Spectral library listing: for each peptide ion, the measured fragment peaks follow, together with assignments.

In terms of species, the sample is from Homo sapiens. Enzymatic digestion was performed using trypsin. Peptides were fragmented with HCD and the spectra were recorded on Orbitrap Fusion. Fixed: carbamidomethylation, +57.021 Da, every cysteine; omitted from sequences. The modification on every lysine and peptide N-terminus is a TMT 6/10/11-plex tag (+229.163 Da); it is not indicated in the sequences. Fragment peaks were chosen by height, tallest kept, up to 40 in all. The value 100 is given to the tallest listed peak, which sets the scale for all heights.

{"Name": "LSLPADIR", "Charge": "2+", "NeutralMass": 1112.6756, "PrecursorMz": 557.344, "x": [959.5603,956.5587,955.5579,939.5357,884.5159,826.4849,771.4353,711.4564,684.4014,571.3157,554.2889,543.3694,525.3598,515.3749,430.2849,430.2103,412.2730,402.2892,397.2055,386.2020,376.2737,369.2109,343.2531,315.2590,298.1865,288.2021,284.1236,271.1761,253.1651,230.1696,226.2702,201.1227,188.1591,186.1521,175.1184,175.0989,173.1488,158.0922,156.1125,136.0755], "RelativeIntensity": [4.3,8.1,3.6,1.6,1.8,29.8,5.3,3.0,1.3,3.3,3.7,21.4,3.9,7.6,22.4,1.3,2.7,2.9,2.1,1.4,1.5,1.3,13.3,6.4,1.3,100.0,7.2,7.7,2.0,22.6,6.4,2.3,2.0,1.7,26.4,1.4,1.5,5.4,3.9,2.9], "ann": ["","","","","","b6+","y7+","b5+","y6+","y5+","y5-NH3+","b3+","b3-H2O+","a3+","b2+","","b2-H2O+","a2+","int. LPAD","y3-NH3+","","int. SLPA","b1+","a1+","","y2+","int. PAD","y2-NH3+","","intact tag","","int. SL","","","y1+","","","y1-NH3+","",""]}
Confidence in the match: 0.99

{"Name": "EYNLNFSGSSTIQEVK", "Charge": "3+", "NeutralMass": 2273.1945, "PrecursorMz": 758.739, "x": [1411.6787,1154.5691,1119.5841,1097.5486,1010.5095,982.5222,863.4445,845.5321,835.4447,823.9048,750.8704,750.3806,749.4017,732.4435,730.4730,721.4042,716.3890,715.4293,714.8466,714.4380,686.3349,659.3986,636.3175,604.3854,572.3680,522.2739,505.7584,475.3431,432.2249,376.2750,359.2107,357.7196,276.0650,258.1079,230.1696,226.2558,187.1428,171.0762,145.0606,120.0805], "RelativeIntensity": [9.9,9.5,8.8,14.7,25.6,8.6,100.0,19.8,9.1,14.4,16.3,42.0,61.1,78.8,12.9,14.0,8.6,30.4,18.5,10.7,13.7,34.6,70.9,62.5,21.1,17.9,21.5,74.5,12.4,95.9,20.5,15.4,9.6,13.5,59.7,10.4,10.7,9.6,9.4,91.4], "ann": ["b11-H2O+","b8+","","b7+","b6+","a6+","b5+","y5+","a5+","","","","b4+","y4+","","a4+","","","","y4-H2O+","","","b3+","y3+","","b2+","","y2+","","y1+","b1+","y4-H2O++","","int. QE","intact tag","","","","int. SG","immonium F"]}
Confidence in the match: 0.99

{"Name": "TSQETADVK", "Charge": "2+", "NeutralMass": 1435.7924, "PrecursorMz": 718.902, "x": [1282.6774,1281.6740,1279.6736,1278.6681,1264.6581,1262.6516,1261.6487,1207.6295,1106.5968,1079.5360,1061.5198,1019.5616,962.4595,945.4322,891.4987,847.4410,776.3920,762.4512,748.4001,709.8956,696.8860,675.3494,661.4044,647.3499,590.3710,546.3031,518.3082,475.3426,475.2560,418.2488,390.2542,376.2744,331.2163,303.2228,287.1918,230.1695,226.2601,188.1588,175.1557,173.1486], "RelativeIntensity": [56.8,41.6,41.6,34.4,9.1,6.8,6.3,14.3,16.4,6.2,15.8,5.7,73.8,5.0,16.8,11.5,19.3,21.0,5.5,16.1,9.3,26.5,14.4,11.2,17.8,15.4,10.3,91.3,4.8,18.6,4.9,48.2,30.1,16.2,7.6,100.0,16.1,8.4,6.7,14.3], "ann": ["","","","","","","","","y8+","","b8+","y7+","b7+","b7-NH3+","y6+","b6+","b5+","y5+","a5+","precursor-H2O++","","b4+","y4+","a4+","y3+","b3+","a3+","y2+","","b2+","a2+","y1+","b1+","a1+","","intact tag","","","",""]}
Confidence in the match: 0.99